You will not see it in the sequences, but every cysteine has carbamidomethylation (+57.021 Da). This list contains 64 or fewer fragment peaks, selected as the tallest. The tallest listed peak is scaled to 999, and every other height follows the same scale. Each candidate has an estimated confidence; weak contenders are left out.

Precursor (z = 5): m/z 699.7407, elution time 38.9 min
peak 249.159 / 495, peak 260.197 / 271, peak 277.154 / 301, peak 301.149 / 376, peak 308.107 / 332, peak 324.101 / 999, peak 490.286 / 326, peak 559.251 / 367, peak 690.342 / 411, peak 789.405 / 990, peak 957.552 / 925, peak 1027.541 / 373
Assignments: 260.197 -> y2; 490.286 -> y4; 957.552 -> y8; 690.342 -> b6; 789.405 -> b7; 249.159 -> internal-IY-CO; 277.154 -> internal-IY; 301.149 -> internal-SNV; 308.107 -> internal-CF; 324.101 -> internal-YC
Plausible peptides: {"IVEFSNVIYCFCPEHHVYENPEIKTEIK": "60%", "anything else": "40%"}
Neutral mass: 3493.667 Da

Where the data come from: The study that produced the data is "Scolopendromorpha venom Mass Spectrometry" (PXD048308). The sample: organism: Hemiscolopendra marginata; material: whole venom; extract: tryptic digest with spiked E. coli protein standards. The digestion used trypsin. The instrument used was Q Exactive HF.